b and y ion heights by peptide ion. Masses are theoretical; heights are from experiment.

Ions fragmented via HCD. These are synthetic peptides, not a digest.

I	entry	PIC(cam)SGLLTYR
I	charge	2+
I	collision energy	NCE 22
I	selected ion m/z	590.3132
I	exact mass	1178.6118
# Product m/z, Intensity, label
175.119, 2, y1
211.144, 40, b2
338.182, 3, y2
371.175, 20, b3
439.230, 8, y3
458.207, 7, b4
485.245, 12, y8++
515.228, 2, b5
541.787, 9, y9++
552.314, 8, y4
628.312, 5, b6
665.398, 5, y5
722.420, 13, y6
741.396, 5, b7
809.452, 29, y7
842.444, 1, b8
969.482, 100, y8
1082.566, 9, y9

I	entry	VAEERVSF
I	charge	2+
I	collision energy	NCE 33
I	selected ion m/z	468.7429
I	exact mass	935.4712
# Product m/z, Intensity, label
166.086, 16, y1
171.113, 28, b2
253.118, 7, y2
300.155, 2, b3
508.288, 8, y4
585.299, 8, b5
637.330, 37, y5
684.367, 3, b6
766.373, 98, y6
771.400, 5, b7
837.410, 100, y7

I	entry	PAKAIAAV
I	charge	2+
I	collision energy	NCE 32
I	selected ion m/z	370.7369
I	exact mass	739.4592
# Product m/z, Intensity, label
118.086, 100, y1
169.097, 25, b2
189.123, 60, y2
260.160, 3, y3
276.679, 7, b6++
297.192, 40, b3
312.197, 3, b7++
368.229, 61, b4
481.313, 23, b5
552.350, 40, b6
572.377, 5, y6
623.388, 23, b7
643.414, 9, y7

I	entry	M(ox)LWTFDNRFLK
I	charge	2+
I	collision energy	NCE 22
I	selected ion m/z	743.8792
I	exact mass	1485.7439
# Product m/z, Intensity, label
147.113, 60, y1
260.197, 20, y2
261.127, 50, b2
407.265, 10, y3
447.206, 80, b3
548.254, 30, b4
613.819, 90, y9++
670.826, 40, b10++
677.409, 80, y5
695.322, 20, b5
792.436, 30, y6
810.349, 50, b6
939.505, 40, y7
1040.552, 100, y8
1080.493, 20, b8
1226.632, 60, y9
1340.646, 40, b10

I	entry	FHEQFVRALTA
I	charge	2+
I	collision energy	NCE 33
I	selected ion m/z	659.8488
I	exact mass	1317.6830
# Product m/z, Intensity, label
191.103, 6, y2
285.135, 100, b2
375.224, 2, y4
414.177, 25, b3
472.741, 8, b7++
508.259, 11, b8++
531.325, 11, y5
542.236, 4, b4
564.801, 5, b9++
586.315, 35, y10++
615.325, 4, b10++
630.393, 8, y6
689.304, 2, b5
777.462, 16, y7
905.520, 35, y8
944.474, 2, b7
1034.563, 75, y9

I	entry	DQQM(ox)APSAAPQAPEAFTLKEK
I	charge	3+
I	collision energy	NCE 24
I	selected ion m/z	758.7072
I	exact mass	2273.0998
# Product m/z, Intensity, label
244.093, 22, b2
276.155, 2, y2
372.151, 17, b3
404.250, 2, y3
519.187, 20, b4
531.795, 22, y9++
567.314, 6, y10++
590.224, 24, b5
618.382, 2, y5
679.869, 44, y12++
715.388, 9, y13++
750.906, 4, y14++
765.451, 2, y6
794.422, 4, y15++
836.488, 2, y7
842.949, 100, y16++
845.346, 3, b8
878.467, 36, y17++
916.383, 11, b9
951.985, 23, y18++
965.530, 1, y8
1016.014, 10, y19++
1062.583, 20, y9
1133.620, 5, y10
1212.531, 2, b12
1261.679, 1, y11
1358.731, 9, y12

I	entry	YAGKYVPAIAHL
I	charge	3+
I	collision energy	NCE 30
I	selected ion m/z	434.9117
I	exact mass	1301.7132
# Product m/z, Intensity, label
132.102, 43, y1
235.108, 27, b2
269.161, 92, y2
292.129, 5, b3
311.190, 65, y6++
340.198, 42, y3
420.224, 18, b4
425.727, 5, b8++
453.282, 30, y4
506.303, 6, y9++
524.319, 43, y5
534.814, 5, y10++
570.332, 9, y11++
583.287, 29, b5
621.372, 100, y6
682.356, 18, b6
720.440, 28, y7
883.504, 8, y8

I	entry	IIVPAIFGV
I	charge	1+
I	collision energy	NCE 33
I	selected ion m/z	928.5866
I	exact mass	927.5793
# Product m/z, Intensity, label
175.108, 5, y2
227.175, 100, b2
322.176, 32, y3
326.244, 28, b3
423.297, 10, b4
435.260, 12, y4
494.334, 20, b5
506.297, 2, y5
603.350, 55, y6
607.418, 5, b6
702.419, 5, y7

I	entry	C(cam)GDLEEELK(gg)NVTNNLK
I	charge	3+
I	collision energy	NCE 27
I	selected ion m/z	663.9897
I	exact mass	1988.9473
# Product m/z, Intensity, label
147.113, 14, y1
218.059, 12, b2
260.197, 6, y2
333.086, 39, b3
374.240, 7, y3
446.170, 11, b4
488.283, 16, y4
522.793, 36, y8++
575.213, 19, b5
579.336, 20, y9++
589.330, 94, y5
594.764, 12, b9++
643.857, 5, y10++
651.785, 9, b10++
688.399, 37, y6
701.319, 9, b11++
704.256, 18, b6
708.378, 15, y11++
751.843, 2, b12++
772.899, 23, y12++
802.442, 100, y7
829.441, 18, y13++
833.298, 35, b7
865.886, 2, b14++
886.955, 19, y14++
915.466, 18, y15++
922.428, 3, b15++
946.382, 26, b8
1044.580, 18, y8
1157.664, 4, y9
1188.520, 4, b9